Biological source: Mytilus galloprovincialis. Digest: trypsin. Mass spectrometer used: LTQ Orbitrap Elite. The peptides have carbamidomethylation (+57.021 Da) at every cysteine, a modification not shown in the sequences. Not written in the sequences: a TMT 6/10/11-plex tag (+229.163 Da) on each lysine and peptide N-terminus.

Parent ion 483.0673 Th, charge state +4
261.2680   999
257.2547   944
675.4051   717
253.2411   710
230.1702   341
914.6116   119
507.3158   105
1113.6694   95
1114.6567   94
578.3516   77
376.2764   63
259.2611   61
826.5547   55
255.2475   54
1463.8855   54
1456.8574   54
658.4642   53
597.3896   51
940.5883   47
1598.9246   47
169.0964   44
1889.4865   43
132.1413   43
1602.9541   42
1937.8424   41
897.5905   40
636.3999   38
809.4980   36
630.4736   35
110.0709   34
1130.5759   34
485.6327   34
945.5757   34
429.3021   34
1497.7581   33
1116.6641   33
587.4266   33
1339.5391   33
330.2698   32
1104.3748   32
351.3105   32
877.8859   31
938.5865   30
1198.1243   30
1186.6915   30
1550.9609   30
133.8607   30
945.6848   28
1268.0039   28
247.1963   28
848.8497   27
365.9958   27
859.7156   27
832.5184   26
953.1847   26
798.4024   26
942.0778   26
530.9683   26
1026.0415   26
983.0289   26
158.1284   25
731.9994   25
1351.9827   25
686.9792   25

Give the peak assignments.
| m/z | ion |
|---|---|
| 230.1702 | cleaved tag |
| 376.2764 | y1 |
| 507.3158 | y2 |
| 578.3516 | y3 |
| 587.4266 | b1 |
| 630.4736 | a2 |
| 636.3999 | y8 2+ |
| 658.4642 | b2 |
| 675.4051 | y4 |
| 826.5547 | b4 |
| 897.5905 | b5 |

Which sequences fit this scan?
KAPAAKPAMK
ID confidence: very strong, 99%

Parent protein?
Uncharacterized protein (MGAL_10B086790, A0A8B6C5U0), residues 136 to 145; it is shared, with other genes numbering 1.